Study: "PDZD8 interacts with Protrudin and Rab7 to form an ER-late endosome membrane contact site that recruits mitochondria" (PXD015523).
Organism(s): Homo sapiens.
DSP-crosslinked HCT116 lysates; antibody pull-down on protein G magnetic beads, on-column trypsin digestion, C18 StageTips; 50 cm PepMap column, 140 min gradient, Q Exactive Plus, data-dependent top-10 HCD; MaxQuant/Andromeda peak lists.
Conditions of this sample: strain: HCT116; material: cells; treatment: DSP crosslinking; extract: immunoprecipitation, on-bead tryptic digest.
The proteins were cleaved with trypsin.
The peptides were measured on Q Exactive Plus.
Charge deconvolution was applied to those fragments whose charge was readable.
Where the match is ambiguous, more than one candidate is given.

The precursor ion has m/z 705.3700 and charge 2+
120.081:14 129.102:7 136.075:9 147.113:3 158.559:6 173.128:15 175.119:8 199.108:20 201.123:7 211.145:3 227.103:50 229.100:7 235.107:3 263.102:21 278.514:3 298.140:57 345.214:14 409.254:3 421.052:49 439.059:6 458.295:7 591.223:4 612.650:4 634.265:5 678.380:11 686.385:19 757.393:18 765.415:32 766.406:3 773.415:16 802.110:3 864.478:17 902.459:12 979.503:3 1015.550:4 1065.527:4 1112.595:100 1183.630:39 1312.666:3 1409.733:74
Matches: {"PEAPLESPPFPTK": "near certain"}
Mods: none; Elemental formula: C66H100N14O20; Monoisotopic mass: 1408.7238 Da; Bond coverage: 9 of 12; Species: Homo sapiens; Cleavage: one end was not made by the enzyme
Annotated peaks: F immonium (120.081), y(1)-H2O (129.102), y(1) (147.113), a(2) (199.108), internal PL (211.145), b(2) (227.103), b(3) (298.140), y(3) (345.214), y(6) (686.385), y(7) (773.415), y(8) (902.459), y(9) (1015.550), b(10) (1065.527), y(10) (1112.595), y(11) (1183.630), y(12) (1312.666), precursor (1409.733)